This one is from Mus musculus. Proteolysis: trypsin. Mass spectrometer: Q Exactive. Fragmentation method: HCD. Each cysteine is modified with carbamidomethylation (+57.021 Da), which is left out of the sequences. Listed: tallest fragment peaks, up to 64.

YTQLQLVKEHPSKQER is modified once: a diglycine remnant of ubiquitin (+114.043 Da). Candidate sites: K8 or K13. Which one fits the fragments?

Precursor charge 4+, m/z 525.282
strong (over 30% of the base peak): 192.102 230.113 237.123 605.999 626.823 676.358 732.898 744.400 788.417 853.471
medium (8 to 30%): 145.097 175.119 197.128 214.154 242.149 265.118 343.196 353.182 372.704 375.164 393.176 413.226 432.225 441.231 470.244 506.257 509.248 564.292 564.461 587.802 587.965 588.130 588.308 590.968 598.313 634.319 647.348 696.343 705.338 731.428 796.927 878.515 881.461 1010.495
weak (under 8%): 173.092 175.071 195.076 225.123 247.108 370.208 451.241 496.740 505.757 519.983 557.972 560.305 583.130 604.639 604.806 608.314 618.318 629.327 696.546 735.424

Fits K8, not K13: y6++ at 372.704, y6 at 744.400 and y7 at 881.461. The modified residue is K8: YTQLQLVK(+114.04)EHPSKQER.

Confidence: 99%
Fragment ions: y9++ at 626.823 | y10++ at 676.358 | y11++ at 732.898 | y6 at 744.400 | y13++ at 853.471 | y12-NH3++ at 788.417 | a2 at 237.123 | internal TQ at 230.113 | y7 at 881.461 | y12++ at 796.927 | y6++ at 372.704 | internal QL at 242.149 | b3-H2O at 375.164 | b4 at 506.257 | b3 at 393.176 | y3 at 432.225 | y7++ at 441.231 | internal QL-CO at 214.154 | y8 at 1010.495 | y1 at 175.119 | b2 at 265.118 | y5 at 647.348 | b5 at 634.319 | internal K(+114.04)EH at 509.248 | internal TQL at 343.196 | internal QLQ at 370.208 | y8++ at 505.757 | y10+++ at 451.241 | internal VK(+114.04)EH at 608.314 | y9-NH3++ at 618.318 | b2-H2O at 247.108